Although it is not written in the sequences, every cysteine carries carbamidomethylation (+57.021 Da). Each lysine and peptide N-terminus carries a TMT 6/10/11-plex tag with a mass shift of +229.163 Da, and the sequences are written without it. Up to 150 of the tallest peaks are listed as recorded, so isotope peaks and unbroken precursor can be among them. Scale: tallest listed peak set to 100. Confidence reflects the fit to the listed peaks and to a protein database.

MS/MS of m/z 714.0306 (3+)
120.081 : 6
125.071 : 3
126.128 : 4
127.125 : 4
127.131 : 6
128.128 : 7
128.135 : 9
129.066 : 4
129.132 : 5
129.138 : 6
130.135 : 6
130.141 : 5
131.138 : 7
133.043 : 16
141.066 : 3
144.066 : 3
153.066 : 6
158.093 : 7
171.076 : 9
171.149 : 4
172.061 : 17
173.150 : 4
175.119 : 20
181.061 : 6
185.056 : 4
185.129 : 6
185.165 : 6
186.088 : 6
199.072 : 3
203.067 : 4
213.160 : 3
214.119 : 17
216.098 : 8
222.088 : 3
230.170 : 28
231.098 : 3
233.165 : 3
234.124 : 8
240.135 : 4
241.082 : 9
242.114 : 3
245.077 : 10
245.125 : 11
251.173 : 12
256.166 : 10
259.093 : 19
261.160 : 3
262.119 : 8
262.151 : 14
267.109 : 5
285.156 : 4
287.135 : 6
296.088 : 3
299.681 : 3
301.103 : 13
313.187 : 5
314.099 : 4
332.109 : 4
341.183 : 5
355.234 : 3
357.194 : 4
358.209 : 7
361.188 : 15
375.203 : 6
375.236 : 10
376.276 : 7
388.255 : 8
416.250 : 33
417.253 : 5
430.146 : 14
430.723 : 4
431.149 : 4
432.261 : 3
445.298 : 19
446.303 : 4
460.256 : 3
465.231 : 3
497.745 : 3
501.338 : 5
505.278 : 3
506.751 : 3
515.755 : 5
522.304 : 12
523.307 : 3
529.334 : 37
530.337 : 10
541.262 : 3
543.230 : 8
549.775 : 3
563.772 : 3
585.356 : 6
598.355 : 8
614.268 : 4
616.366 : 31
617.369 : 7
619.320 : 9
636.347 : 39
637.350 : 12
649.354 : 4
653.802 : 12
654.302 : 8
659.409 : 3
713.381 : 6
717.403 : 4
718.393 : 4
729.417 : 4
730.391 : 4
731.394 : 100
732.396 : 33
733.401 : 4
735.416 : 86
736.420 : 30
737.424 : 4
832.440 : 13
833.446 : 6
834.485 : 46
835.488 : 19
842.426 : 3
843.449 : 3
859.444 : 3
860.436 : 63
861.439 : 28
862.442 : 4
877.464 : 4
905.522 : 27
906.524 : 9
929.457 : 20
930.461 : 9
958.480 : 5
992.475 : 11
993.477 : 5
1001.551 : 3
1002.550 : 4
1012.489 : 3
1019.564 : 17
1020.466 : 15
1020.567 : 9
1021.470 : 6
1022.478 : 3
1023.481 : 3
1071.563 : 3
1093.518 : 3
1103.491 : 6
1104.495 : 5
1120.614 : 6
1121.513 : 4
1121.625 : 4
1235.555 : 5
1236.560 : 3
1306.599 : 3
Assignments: 120.081: immonium F, 126.128: reporter ion, 127.125: reporter ion, 127.131: reporter ion, 128.128: reporter ion, 128.135: reporter ion, 129.132: reporter ion, 129.138: reporter ion, 130.135: reporter ion, 130.141: reporter ion, 131.138: reporter ion, 133.043: immonium C(cam), 158.093: y1-17, 175.119: y1, 185.056: internal SD-18, 186.088: internal NA, 203.067: internal SD, 214.119: internal VN, 216.098: internal TN, 230.170: cleaved tag, 233.165: internal FL-28, 234.124: internal NF-28, 245.077: internal DE, 245.125: y2-17, 261.160: internal FL, 262.119: internal NF, 262.151: y2, 285.156: internal NAV, 287.135: internal TNA, 313.187: internal VVN, 314.099: internal SDE-18, 332.109: internal SDE, 358.209: y3-17, 361.188: internal VNF, 375.203: internal NFL, 375.236: y3, 388.255: a1, 416.250: b1, 417.253: b1 M+1, 460.256: internal VVNF, 501.338: a2, 505.278: y4-17, 522.304: y4, 523.307: y4 M+1, 529.334: b2, 530.337: b2 M+1, 598.355: b3-18, 616.366: b3, 617.369: b3 M+1, 619.320: y5-17, 636.347: y5, 637.350: y5 M+1, 717.403: y6-18, 718.393: y6-17, 731.394: b4, 732.396: b4 M+1, 733.401: b4 M+2, 735.416: y6, 736.420: y6 M+1, 737.424: y6 M+2, 832.440: a5, 833.446: a5 M+1, 834.485: y7, 835.488: y7 M+1, 842.426: b5-18, 860.436: b5, 861.439: b5 M+1, 862.442: b5 M+2, 905.522: y8, 906.524: y8 M+1, 992.475: a6, 993.477: a6 M+1, 1001.551: y9-18, 1019.564: y9, 1020.466: b6, 1020.567: y9 M+1, 1021.470: b6 M+1, 1022.478: b6 M+2, 1023.481: b6 M+3, 1093.518: a7, 1120.614: y10, 1121.513: b7, 1121.625: y10 M+1, 1235.555: b8, 1236.560: b8 M+1, 1306.599: b9
Ranked matches:
1) WLSDECTNAVVNFLSR: 99%
Modified residues: only the fixed ones
Calculated mass: 2139.0622 Da
Error: +3.6 ppm
Intensity explained: 75%
Bond coverage: 15 of 15
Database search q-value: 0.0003
Organism: Homo sapiens
Measured neutral mass: 2139.070 Da
Stretches of unproven order: none

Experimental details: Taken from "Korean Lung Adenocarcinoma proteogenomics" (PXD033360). The sample comes from Homo sapiens. Conditions of this sample: material: lung tissue; clinical group: never-smoker lung adenocarcinoma without EGFR or ALK alteration; extract: tryptic peptides, high-pH reversed-phase fraction, global proteome; fraction: 14. Proteolysis: trypsin. Measured on Q Exactive (HCD).